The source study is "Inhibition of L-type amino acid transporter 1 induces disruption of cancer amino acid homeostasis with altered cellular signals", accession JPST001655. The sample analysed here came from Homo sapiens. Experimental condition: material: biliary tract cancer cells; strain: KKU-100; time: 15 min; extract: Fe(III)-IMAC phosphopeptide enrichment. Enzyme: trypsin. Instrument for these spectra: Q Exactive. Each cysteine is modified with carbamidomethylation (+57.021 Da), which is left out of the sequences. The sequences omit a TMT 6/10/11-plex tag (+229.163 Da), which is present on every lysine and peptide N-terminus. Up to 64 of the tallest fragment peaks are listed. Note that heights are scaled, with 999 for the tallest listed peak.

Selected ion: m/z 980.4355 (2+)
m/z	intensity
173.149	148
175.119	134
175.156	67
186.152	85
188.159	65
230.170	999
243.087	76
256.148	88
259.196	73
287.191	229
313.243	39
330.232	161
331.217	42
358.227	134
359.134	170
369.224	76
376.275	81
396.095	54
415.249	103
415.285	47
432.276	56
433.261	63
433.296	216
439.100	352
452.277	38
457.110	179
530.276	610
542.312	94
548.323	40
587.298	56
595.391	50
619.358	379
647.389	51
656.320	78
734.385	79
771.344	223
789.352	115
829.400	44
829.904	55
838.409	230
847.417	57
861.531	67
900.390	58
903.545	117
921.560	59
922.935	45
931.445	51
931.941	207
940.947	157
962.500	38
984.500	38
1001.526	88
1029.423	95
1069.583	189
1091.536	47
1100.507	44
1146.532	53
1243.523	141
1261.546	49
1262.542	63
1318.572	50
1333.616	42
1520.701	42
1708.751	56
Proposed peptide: GAGDGS[Phospho]DEEVDGKAD
Reliability: 0.99
Could also be: nothing close
Modifications: phosphorylation on S6
Share of listed intensity explained: 47%
Protein match: Myosin-9 (MYH9, P35579)
Precursor neutral mass: 1958.856 Da
Cleavage: one end was not made by the enzyme
Order not fixed by the main ion series: S6-D7, E9-V10, G12-D15
Fragment annotation:
- 619.358: y4
- 734.385: y5
- 962.500: y7
- 1091.536: y8
- 287.191: b1
- 358.227: b2
- 415.249: b3
- 530.276: b4
- 587.298: b5
- 656.320: b6-H3PO4
- 771.344: b7-H3PO4
- 900.390: b8-H3PO4
- 1029.423: b9-H3PO4
- 1243.523: b11-H3PO4
- 829.400: b13-H3PO4²⁺
- 259.196: a1
- 330.232: a2
- 931.445: p-H3PO4²⁺
- 230.170: whole tag
- 829.904: b13-H3PO4²⁺+i